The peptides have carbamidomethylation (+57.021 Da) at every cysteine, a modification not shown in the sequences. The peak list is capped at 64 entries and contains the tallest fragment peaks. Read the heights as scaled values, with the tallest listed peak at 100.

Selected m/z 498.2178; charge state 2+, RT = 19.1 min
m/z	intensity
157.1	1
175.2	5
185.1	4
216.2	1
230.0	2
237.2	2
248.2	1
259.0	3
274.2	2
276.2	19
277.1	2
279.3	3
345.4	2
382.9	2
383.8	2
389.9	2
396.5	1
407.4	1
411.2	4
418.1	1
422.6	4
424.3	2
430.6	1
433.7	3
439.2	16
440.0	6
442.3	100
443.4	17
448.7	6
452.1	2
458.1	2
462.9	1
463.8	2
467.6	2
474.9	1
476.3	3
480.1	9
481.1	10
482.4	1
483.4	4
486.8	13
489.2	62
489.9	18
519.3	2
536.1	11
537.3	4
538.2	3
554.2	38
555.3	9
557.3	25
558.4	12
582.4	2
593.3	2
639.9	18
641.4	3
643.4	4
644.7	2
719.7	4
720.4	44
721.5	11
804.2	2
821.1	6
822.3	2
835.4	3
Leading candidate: CDYDPAVR
Est. probability: 99%
Next best: none close
Mods: only the fixed ones | Chemical formula: C41H62N12O15S | Monoisotopic mass: 994.4178 Da | Precursor mass error: +3.2 ppm | Explained intensity: 70% | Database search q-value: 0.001 | Residues whose order the peaks leave open: P5-V7
Peak identities: 442.3 [y4], 489.2 [precursor-H2O++], 720.4 [y6], 554.2 [b4], 557.3 [y5], 276.2 [b2], 443.4 [y4 M+1], 439.2 [b3], 558.4 [y5 M+1], 536.1 [b4-H2O], 721.5 [y6 M+1], 555.3 [b4 M+1], 440.0 [b3 M+1], 175.2 [y1], 411.2 [a3], 835.4 [y7], 279.3 [y5++]

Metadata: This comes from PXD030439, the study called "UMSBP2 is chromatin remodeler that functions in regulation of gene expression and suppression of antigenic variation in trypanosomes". The sample was taken from Trypanosoma brucei. The sample: material: cell lysate; treatment: affinity pull-down with TbUMSBP2 bait; extract: high-salt eluate, SDS-PAGE gel band, tryptic digest. Proteolytic enzyme: trypsin. The instrument was LTQ Orbitrap, and the fragmentation method was CID. Fragment tolerance: 0.5 m/z.